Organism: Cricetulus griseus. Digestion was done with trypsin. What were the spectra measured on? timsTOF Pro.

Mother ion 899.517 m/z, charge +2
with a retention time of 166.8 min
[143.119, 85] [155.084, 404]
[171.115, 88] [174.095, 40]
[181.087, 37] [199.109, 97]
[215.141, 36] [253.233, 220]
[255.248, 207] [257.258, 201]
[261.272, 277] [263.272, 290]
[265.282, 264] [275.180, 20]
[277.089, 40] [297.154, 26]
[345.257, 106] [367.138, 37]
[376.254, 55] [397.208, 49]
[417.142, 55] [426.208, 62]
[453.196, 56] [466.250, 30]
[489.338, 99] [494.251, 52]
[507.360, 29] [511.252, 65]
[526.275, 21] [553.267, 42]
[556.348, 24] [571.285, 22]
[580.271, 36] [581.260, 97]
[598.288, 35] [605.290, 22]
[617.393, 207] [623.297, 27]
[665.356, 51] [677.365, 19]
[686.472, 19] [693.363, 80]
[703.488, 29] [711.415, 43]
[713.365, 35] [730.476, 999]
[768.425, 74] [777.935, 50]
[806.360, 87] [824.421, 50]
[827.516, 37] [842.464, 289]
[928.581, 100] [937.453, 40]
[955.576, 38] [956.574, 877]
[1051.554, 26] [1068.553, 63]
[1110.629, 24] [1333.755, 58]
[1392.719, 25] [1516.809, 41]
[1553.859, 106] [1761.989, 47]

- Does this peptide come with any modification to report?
  Yes, it is modified: a TMTpro tag on the N-terminus.

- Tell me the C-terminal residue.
  Leucine or isoleucine, L/I.

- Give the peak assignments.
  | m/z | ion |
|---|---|
| 842.464 | y8 |
| 1068.553 | y10 +PE |
| 376.254 | b1 +(+304.21)-A |
| 489.338 | b2 +L |
| 617.393 | b3 +Q |
| 730.476 | b4 +L |
| 827.516 | b5 +P |
| 956.574 | b6 +E |
| 1110.629 | b8 +PG |
| 1553.859 | b12 |
| 928.581 | a6 |
| 397.208 | EPGL internal |
| 511.252 | PGLEN internal |

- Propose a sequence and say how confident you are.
  (+304.21)-ALQLPEPGLENSLI
Confidence in the match: 0.99

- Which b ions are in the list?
  b1, b2, b3, b4, b5, b6, b8 and b12.

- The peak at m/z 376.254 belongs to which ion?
  m/z 376.254 corresponds to b1, i.e. the first residue (A), charge 1+.